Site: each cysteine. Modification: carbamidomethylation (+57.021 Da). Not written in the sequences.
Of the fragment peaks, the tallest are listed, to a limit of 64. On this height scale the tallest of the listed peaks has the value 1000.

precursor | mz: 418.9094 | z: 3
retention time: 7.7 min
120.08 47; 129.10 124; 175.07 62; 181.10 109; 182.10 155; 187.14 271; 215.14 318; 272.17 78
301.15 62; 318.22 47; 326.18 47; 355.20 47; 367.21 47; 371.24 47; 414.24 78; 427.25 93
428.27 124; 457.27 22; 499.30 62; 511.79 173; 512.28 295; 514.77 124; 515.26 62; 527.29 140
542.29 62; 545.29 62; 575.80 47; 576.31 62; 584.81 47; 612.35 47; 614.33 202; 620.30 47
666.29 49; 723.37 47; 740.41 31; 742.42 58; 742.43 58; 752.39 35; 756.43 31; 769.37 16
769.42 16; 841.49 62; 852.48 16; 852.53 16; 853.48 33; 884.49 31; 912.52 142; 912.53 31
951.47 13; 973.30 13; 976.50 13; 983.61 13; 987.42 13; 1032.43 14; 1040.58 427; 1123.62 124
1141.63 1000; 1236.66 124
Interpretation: ITQAVKDAGVPR (secure)
Mods: none | Theoretical neutral mass: 1253.7092 Da | Precursor error: -2.2 ppm | Intensity explained: 63% | Cleavages seen: 10 of 11 | Neutral mass: 1253.706 Da | Order not shown by the fragments: P11-R12
Matched peaks: 187.14 a2, 215.14 b2, 272.17 y2, 326.18 b3-NH3, 371.24 y3, 414.24 b4, 428.27 y4, 499.30 y5, 511.79 y10-H2O 2+, 512.28 y10-NH3 2+, 614.33 y6, 742.42 y7, 756.43 b7, 841.49 y8, 884.49 b9, 912.52 y9, 1040.58 y10, 1123.62 y11-H2O, 1141.63 y11

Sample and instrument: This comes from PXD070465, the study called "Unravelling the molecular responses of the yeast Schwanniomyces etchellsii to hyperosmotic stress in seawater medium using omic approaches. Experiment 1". Recorded for this sample: organism: Schwanniomyces etchellsii; strain: CECT 11406; material: yeast cells. Digested with trypsin. The mass spectrometer was TripleTOF 6600+.